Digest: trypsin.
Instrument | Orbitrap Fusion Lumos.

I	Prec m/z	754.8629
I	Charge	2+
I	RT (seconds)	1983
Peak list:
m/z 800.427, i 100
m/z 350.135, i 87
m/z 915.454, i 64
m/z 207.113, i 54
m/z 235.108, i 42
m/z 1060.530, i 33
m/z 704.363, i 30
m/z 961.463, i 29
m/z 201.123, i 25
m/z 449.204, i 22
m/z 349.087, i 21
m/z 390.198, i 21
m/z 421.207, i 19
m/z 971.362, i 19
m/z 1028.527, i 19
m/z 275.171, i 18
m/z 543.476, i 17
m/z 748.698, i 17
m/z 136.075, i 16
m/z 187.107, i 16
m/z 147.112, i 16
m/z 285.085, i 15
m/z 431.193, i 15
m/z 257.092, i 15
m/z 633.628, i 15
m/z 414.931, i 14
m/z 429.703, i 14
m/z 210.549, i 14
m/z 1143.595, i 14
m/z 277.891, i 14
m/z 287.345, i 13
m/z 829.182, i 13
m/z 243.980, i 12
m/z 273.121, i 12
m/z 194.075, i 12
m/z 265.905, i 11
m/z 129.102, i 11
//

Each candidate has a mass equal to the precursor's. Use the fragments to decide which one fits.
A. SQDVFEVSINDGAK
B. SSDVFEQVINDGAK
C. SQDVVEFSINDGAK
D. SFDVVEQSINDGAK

D - SFDVVEQSINDGAK. Series b and y, matched ions: 4 for A, 3 for B, 4 for C and 9 for D.

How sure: 99%
Matched peaks:
ion	m/z
y1 +K	147.112
y3 +GA	275.171
y4 +D	390.198
y7 +SIN	704.363
y9 +EQ	961.463
y10 +V	1060.530
b2 +SF	235.108
b3 +D	350.135
b4 +V	449.204
y1-18	129.102
y2-17	201.123
b4-18	431.193
a2	207.113
a4	421.207